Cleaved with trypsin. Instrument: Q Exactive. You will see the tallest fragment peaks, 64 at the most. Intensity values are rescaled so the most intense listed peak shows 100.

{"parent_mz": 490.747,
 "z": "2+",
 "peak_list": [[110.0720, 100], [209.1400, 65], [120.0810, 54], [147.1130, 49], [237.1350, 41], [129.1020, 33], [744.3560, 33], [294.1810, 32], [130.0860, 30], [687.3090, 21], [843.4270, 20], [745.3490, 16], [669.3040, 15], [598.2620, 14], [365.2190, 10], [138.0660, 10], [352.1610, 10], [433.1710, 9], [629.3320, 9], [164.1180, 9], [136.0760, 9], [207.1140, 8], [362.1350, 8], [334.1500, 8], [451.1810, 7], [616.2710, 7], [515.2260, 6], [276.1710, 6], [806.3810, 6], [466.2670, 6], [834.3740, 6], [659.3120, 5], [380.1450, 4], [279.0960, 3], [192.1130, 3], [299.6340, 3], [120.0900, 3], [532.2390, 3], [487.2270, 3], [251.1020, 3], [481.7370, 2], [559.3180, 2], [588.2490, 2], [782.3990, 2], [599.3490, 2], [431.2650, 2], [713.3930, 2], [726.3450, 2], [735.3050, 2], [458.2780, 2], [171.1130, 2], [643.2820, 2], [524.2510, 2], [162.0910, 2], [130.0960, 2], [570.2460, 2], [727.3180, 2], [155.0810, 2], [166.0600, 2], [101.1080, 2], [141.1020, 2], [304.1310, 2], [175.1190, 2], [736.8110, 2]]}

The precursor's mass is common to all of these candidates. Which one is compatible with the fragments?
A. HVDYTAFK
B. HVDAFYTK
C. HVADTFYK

Choice A, HVDYTAFK. b and y ions with a match: 13 for A, 7 for B and 6 for C.

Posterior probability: 99%
Fragment ions: 147.11 is y1+, 294.18 is y2+, 365.22 is y3+, 466.27 is y4+, 629.33 is y5+, 744.36 is y6+, 843.43 is y7+, 237.14 is b2+, 352.16 is b3+, 515.23 is b4+, 616.27 is b5+, 687.31 is b6+, 834.37 is b7+, 129.10 is y1-H2O+, 130.09 is y1-NH3+, 276.17 is y2-H2O+, 726.35 is y6-H2O+, 334.15 is b3-H2O+, 598.26 is b5-H2O+, 299.63 is b5-H2O++, 669.30 is b6-H2O+, 209.14 is a2+, 487.23 is a4+, 659.31 is a6+, 806.38 is a7+, 481.74 is p-H2O++, 251.10 is int(DY-CO), 279.10 is int(DY), 362.14 is int(DYT-H2O), 380.15 is int(DYT), 451.18 is int(DYTA), 101.11 is imm K, 110.07 is imm H, 120.08 is imm F, 136.08 is imm Y